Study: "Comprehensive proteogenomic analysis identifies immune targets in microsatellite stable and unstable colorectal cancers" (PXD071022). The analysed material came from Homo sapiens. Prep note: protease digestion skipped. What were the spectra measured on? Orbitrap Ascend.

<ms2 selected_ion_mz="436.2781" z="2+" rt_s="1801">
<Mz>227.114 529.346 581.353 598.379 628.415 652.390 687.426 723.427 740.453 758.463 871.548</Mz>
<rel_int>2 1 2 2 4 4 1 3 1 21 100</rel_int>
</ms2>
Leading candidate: SRVVRAAL
Probability correct: 0.90
Modifications: none
Calculated monoisotopic mass: 870.5399 Da
Mass error: +2.0 ppm
Intensity explained: 84%
Bonds covered: 4 of 7
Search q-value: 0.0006
Source protein: Nesprin-2 (SYNE2, Q8WXH0)
Residues: 6830-6837
Organism: Homo sapiens
Precursor neutral mass: 870.542 Da
Stretches of unproven order: S1-R2, V4-R5
Identified fragments: p+ = 871.548 | b6-NH3+ = 652.390 | y6+ = 628.415 | b7-NH3+ = 723.427 | b5+ = 598.379 | b5-NH3+ = 581.353 | b2-NH3+ = 227.114 | y5+ = 529.346 | b7+ = 740.453